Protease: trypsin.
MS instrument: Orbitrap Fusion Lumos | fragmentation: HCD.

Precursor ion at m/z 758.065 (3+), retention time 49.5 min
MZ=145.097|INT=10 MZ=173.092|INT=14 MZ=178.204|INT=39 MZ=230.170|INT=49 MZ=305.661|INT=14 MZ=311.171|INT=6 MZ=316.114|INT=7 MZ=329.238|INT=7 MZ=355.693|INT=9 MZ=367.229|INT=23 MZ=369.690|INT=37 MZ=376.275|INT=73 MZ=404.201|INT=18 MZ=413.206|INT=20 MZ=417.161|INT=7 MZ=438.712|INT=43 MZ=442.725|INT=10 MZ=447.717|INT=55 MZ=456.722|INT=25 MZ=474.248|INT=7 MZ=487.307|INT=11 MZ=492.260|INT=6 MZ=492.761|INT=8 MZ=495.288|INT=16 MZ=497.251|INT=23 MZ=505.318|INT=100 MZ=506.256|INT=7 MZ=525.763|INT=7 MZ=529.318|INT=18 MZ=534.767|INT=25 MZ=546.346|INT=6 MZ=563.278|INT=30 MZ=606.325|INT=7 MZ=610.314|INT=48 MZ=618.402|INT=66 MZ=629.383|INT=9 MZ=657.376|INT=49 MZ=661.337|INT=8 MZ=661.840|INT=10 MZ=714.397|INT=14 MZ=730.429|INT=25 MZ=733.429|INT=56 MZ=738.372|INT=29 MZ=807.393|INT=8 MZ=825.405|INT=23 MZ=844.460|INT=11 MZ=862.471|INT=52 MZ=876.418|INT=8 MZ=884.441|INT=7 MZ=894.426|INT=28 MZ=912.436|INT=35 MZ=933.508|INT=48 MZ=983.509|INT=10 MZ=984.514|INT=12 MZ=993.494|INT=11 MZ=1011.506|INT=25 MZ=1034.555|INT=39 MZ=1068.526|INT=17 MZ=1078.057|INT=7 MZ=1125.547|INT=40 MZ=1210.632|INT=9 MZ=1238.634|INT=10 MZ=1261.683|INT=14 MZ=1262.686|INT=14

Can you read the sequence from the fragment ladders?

The precursor has m/z 758.065 and charge 3+, which gives a neutral mass of 2271.173 Da.

The y series goes from the C-terminus, and its starting value is water plus a proton (19.018):
y1 376.275: +357.257 = K(+229.16)
y2 505.318: +129.043 = E
y3 618.402: +113.084 = L/I
y4 733.429: +115.027 = D
y5 862.471: +129.042 = E
y6 933.508: +71.037 = A
y7 1034.555: +101.047 = T
y 1261.683: +227.128 = a gap that fits A + R, or L/I + N, or Q + V (order open)
The gap from the last y ion to the whole peptide (MH+) is 1010.50, which corresponds to a stretch that the mass alone does not identify

b ladder (N-terminus first), start = proton (1.007):
b1 367.229: +366.222 = H with the terminal +229.16
b2 495.288: +128.059 = Q
b3 610.314: +115.026 = D
b4 738.372: +128.058 = Q
b5 825.405: +87.033 = S
b6 912.436: +87.031 = S
b7 1011.506: +99.070 = V
b8 1068.526: +57.020 = G
b9 1125.547: +57.021 = G
b10 1238.634: +113.087 = L/I

Assigned peptide [TMT6plex]-HQDQSSVGGLTAEDIEK[TMT6plex], theoretical mass 2271.175 Da. The steps do not tell L from I, so the letters chosen there are not shown by the ladders.

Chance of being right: 99%
Matched peaks:
internal TA-CO 145.10
internal TA 173.09
tag ion 230.17
b(3)(2+) 305.66
internal AED 316.11
b(1) 367.23
b(4)(2+) 369.69
y(1) 376.28
b(5)-H2O(2+) 404.20
b(5)(2+) 413.21
internal TAED 417.16
b(6)-H2O(2+) 447.72
b(6)(2+) 456.72
y(2)-H2O 487.31
b(2) 495.29
b(7)-H2O(2+) 497.25
y(2) 505.32
b(7)(2+) 506.26
b(8)-H2O(2+) 525.76
b(8)(2+) 534.77
b(9)(2+) 563.28
b(3) 610.31
y(3) 618.40
b(11)-H2O(2+) 661.34
b(11)-H2O(2+)+i 661.84
y(4) 733.43
b(4) 738.37
b(5)-H2O 807.39
b(5) 825.41
y(5)-H2O 844.46
y(5) 862.47
b(15)(2+) 884.44
b(6)-H2O 894.43
b(6) 912.44
y(6) 933.51
a(7) 983.51
a(7)+i 984.51
b(7)-H2O 993.49
b(7) 1011.51
y(7) 1034.56
b(8) 1068.53
b(9) 1125.55
a(10) 1210.63
b(10) 1238.63
y(10) 1261.68
y(10)+i 1262.69